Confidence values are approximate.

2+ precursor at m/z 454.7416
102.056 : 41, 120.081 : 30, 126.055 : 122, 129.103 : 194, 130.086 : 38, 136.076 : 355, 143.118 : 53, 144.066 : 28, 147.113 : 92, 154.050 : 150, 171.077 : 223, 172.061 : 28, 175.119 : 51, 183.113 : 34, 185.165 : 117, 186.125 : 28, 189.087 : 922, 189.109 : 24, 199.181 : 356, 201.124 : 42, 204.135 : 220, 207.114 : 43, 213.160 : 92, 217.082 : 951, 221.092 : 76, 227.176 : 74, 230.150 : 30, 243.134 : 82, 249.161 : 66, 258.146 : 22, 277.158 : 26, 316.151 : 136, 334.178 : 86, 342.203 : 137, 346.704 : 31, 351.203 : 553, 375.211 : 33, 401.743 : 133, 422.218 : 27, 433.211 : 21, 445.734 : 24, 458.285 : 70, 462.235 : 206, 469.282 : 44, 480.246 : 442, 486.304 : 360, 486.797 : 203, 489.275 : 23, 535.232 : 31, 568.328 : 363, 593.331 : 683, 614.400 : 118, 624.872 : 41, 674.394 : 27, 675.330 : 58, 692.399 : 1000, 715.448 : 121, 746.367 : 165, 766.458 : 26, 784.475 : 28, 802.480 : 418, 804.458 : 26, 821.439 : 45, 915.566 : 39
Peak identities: y1 +K = 147.113, y2 +G = 204.135, y3 +F = 351.203, y4 +E = 480.246, y5 +I = 593.331, y6 +V = 692.399, y6^2+ = 346.704, y7 +E = 821.439, b2 +SE = 217.082, b3 +V = 316.151, y1-18 = 129.103, y1-17 = 130.086, y2-18 = 186.125, y3-17 = 334.178, y4-18 = 462.235, y6-18 = 674.394, a2 = 189.087, p-18^2+ = 445.734, int. VI-28 = 185.165, int. VI = 213.160, int. IE = 243.134, int. EVI = 342.203, int. VIEF = 489.275, immonium E = 102.056, immonium F = 120.081
Match: SEVIEFGK (0.50); SEVLEFGK (0.50)
Leucine and isoleucine cannot be told apart here.
Neutral mass: 907.469 Da
Another precursor seems to contribute: IIYGISTKPTIR [z=3] - y1 = 175.119, b2 = 227.176, y4 = 486.304, y5 = 614.400, y6 = 715.448, y7 = 802.480, y8 = 915.566

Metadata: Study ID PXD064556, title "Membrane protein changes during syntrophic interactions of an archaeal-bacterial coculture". The study covers Nitratidesulfovibrio vulgaris str. Hildenborough and Methanococcus maripaludis S2. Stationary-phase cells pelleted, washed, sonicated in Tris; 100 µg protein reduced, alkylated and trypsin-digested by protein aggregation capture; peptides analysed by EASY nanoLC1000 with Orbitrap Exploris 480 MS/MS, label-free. The sample: treatment: monoculture; material: whole cells; medium: CCMA medium, anaerobic, 37 °C; time: stationary phase. Peptides were produced with trypsin as the protease. The fragmentation method was HCD, and the measurements were made on Orbitrap Exploris 480.